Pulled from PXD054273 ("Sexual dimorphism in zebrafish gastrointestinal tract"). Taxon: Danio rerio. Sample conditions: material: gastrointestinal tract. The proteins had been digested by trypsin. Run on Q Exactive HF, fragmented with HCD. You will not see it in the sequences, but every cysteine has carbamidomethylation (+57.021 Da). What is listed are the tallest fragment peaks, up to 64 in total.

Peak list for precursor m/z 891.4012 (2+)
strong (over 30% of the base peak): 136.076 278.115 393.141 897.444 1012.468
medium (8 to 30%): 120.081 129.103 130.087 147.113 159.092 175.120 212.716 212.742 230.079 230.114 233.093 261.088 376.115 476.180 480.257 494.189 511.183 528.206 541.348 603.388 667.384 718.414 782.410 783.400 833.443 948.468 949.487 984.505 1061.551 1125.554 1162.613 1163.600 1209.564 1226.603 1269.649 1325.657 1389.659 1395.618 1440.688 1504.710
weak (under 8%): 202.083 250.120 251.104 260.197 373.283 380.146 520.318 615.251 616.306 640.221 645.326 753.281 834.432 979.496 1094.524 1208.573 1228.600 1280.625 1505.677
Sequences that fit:
  YNDYTLDN[Deamidated]DFM[Oxidation]LIK (prob. 98%)
Modified residues: deamidation on N8 and oxidation on M11 | Error: +0.7 ppm | Explained intensity: 67% | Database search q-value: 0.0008 | Observed mass: 1780.788 Da | Stretches of unproven order: Y1-N2
Fragment annotation:
* 136.076 = immonium Y
* 393.141 = b3
* 1012.468 = y8
* 278.115 = b2
* 897.444 = y7
* 1226.603 = y10
* 1125.554 = y9
* 147.113 = y1
* 948.468 = y8-CH4SO
* 129.103 = y1-H2O
* 1061.551 = y9-CH4SO
* 1209.564 = y10-NH3
* 376.115 = b3-NH3
* 261.088 = b2-NH3
* 667.384 = y5
* 833.443 = y7-CH4SO
* 230.079 = int ND
* 120.081 = immonium F
* 782.410 = y6
* 718.414 = y6-CH4SO
* 1389.659 = y11
* 130.087 = y1-NH3
* 603.388 = y5-CH4SO
* 1440.688 = y12-CH4SO
* 494.189 = int NDYT
* 373.283 = y3
* 260.197 = y2
* 250.120 = a2
* 380.146 = int DYT
* 202.083 = int ND-CO
* 640.221 = b5-NH3
* 520.318 = y4